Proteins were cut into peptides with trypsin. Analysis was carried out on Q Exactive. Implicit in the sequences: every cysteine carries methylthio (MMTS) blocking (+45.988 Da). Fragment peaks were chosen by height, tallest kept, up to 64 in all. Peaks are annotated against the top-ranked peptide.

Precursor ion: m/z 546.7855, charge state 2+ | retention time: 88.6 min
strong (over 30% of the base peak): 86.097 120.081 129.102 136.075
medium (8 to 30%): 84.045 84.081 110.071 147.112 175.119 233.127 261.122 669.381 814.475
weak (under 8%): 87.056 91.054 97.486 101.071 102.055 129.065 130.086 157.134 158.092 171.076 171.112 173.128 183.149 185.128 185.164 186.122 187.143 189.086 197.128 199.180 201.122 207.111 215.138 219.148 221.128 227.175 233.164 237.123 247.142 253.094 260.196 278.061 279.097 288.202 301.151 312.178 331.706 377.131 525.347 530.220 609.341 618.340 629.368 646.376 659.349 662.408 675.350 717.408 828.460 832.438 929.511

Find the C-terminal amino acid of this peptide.
Arginine (R)

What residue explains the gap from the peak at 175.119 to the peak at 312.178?
Observed difference: 137.059. Matching residue: histidine (H). Residue mass: 137.059.

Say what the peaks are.
y1 +R at 175.12 | y2 +H at 312.18 | y5 +PFI at 669.38 | y6 +Y at 832.44 | y7 +P at 929.51 | b2 +YP at 261.12 | y1-17 at 158.09 | a2 at 233.13 | L/I immonium at 86.10 | H immonium at 110.07 | F immonium at 120.08 | Y immonium at 136.08

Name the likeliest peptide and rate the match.
- YPYPFIHR (confidence 0.95)

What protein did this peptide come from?
Transposon Ty1-DR6 Gag-Pol polyprotein (TY1B-DR6, P0C2I3), residues 593 to 600; the same sequence is also encoded elsewhere (other genes: 31).

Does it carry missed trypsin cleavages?
Count: 0.

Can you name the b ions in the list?
b2.